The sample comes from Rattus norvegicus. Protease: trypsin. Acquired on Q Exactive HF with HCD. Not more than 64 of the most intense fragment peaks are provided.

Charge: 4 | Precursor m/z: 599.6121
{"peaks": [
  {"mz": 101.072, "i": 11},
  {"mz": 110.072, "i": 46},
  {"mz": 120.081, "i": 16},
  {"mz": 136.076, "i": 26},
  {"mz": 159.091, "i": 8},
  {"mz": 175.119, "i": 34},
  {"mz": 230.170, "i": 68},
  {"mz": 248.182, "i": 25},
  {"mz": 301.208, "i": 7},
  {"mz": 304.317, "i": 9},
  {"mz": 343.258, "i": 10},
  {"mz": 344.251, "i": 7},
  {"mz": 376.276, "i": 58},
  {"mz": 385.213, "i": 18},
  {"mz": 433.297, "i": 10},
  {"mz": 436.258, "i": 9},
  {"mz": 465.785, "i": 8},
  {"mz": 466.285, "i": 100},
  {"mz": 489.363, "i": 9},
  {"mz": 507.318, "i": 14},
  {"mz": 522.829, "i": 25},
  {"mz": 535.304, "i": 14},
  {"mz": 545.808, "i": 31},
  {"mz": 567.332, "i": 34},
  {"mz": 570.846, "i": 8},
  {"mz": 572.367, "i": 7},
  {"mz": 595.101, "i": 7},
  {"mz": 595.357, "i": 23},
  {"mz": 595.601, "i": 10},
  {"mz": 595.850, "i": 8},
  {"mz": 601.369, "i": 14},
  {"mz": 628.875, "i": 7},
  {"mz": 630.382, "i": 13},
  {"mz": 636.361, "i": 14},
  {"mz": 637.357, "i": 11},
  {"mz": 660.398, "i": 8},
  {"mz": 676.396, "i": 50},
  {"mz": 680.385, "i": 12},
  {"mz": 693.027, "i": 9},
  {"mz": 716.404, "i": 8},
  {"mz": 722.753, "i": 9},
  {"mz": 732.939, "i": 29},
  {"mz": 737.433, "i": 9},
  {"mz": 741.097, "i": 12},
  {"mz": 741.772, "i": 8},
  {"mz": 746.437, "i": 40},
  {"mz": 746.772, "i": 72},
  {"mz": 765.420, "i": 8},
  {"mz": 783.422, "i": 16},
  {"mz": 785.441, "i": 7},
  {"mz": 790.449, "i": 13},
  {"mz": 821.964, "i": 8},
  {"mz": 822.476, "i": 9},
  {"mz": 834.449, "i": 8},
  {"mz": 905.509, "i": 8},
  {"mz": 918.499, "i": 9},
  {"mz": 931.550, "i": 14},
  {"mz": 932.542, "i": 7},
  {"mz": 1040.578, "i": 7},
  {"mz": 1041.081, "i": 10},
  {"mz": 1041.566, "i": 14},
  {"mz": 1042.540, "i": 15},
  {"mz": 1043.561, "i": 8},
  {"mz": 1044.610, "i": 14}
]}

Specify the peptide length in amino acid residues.
Length: 12 residues.

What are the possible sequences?
[TMT6plex]-K[TMT6plex]QTDIPNK[TMT6plex]FEMK[TMT6plex] (very strong)

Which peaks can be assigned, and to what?
376.276  y1
507.318  y2
636.361  y3
783.422  y4
570.846  y5 2+
676.396  y7 2+
732.939  y8 2+
790.449  y9 2+
466.285  b4 2+
522.829  b5 2+
630.382  b10 3+
765.420  y4-H2O
595.101  precursor-H2O 4+
595.357  precursor-NH3 4+
101.072  imm(Q)
120.081  imm(F)
230.170  tag ion

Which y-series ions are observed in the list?
y1, y2, y3, y4, y5, y7, y8 and y9.

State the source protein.
E3 ubiquitin-protein ligase NEDD4 (Nedd4, Q62940), residues 521 to 532; it is shared, with other genes numbering 1.

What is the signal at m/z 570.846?
The ion y5 2+ gives the peak at m/z 570.846; it corresponds to the last 5 residues (KFEMK), charge 2+.

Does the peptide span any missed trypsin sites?
2 found, after K1 and K8.